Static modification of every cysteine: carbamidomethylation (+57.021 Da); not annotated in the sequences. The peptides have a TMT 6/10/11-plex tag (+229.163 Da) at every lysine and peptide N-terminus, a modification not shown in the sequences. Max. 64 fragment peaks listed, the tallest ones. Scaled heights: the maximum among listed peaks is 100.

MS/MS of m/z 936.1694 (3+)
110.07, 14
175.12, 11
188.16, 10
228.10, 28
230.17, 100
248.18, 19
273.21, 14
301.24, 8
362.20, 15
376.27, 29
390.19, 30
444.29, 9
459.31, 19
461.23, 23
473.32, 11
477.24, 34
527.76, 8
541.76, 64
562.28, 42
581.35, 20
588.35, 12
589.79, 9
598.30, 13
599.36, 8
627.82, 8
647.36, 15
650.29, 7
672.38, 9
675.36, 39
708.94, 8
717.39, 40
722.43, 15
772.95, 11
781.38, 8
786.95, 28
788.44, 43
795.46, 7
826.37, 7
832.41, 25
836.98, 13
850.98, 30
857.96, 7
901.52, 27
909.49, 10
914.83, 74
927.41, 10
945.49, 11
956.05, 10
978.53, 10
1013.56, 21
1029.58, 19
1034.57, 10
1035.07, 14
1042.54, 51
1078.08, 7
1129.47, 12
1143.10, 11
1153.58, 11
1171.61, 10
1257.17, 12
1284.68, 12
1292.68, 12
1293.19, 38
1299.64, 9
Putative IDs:
* CATILLQGKEQPLDEEM[+15.9949]K | 99%
Molecular formula: C113[13C]12H211N26[15N]3O38S2
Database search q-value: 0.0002
Organism: Mus musculus
Precursor neutral mass: 2805.486 Da
Assigned peaks:
y1	376.27
y4	781.38
b1	390.19
b2	461.23
b3	562.28
b4	675.36
b5	788.44
b6	901.52
b7	1029.58
b9++	722.43
b10++	786.95
b11++	850.98
b13++	956.05
b14++	1013.56
b15++	1078.08
y2-CH4SO	459.31
y3-CH4SO	588.35
y4-CH4SO	717.39
y5-CH4SO	832.41
y6-CH4SO	945.49
y7-CH4SO	1042.54
y9-CH4SO	1299.64
a1	362.20
a4	647.36
parent-CH4SO+++	914.83
QGKE internal	672.38
whole tag	230.17

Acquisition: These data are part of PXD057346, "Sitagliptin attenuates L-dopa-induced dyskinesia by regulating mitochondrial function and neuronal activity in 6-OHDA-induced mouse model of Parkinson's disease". Sample source (organism): Mus musculus. Recorded for this sample: run type: fraction series; material: striatum; mixed conditions: vehicle + L-dopa and sitagliptin + L-dopa; fraction: fraction 03. The peptides come from proteins digested with trypsin. Peptides were fragmented with HCD and the spectra were recorded on Orbitrap Exploris 240.